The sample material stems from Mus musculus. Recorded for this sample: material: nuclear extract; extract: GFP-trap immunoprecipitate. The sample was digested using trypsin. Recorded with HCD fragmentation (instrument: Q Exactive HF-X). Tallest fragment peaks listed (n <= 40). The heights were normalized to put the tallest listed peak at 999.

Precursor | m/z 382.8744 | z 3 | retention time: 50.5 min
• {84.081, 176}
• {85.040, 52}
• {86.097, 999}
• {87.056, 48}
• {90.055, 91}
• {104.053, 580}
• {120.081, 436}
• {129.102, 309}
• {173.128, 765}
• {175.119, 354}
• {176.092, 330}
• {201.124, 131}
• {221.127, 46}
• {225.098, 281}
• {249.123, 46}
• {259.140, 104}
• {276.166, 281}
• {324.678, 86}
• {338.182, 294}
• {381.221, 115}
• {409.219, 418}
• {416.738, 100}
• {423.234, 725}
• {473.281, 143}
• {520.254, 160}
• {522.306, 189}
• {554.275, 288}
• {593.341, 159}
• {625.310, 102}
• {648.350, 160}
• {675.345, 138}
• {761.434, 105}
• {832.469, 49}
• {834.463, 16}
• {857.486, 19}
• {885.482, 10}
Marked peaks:
175.119: y1 +R
276.166: y2 +T
423.234: y3 +F
554.275: y4 +M
625.310: y5 +A
225.098: b2 +SH
338.182: b3 +L
409.219: b4 +A
522.306: b5 +L
593.341: b6 +A
259.140: y2-NH3
381.221: a4
221.127: internal FT-CO
249.123: internal FT
86.097: Imm-L/I
104.053: Imm-M
120.081: Imm-F
Assignment: SHLALAMFTR, very high
PTMs: none; Chemical formula: C51H83N15O13S; Theoretical neutral mass: 1145.6015 Da; Precursor error: -0.2 ppm; Intensity explained: 65%; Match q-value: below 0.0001; Residues the ladder does not order: S1-H2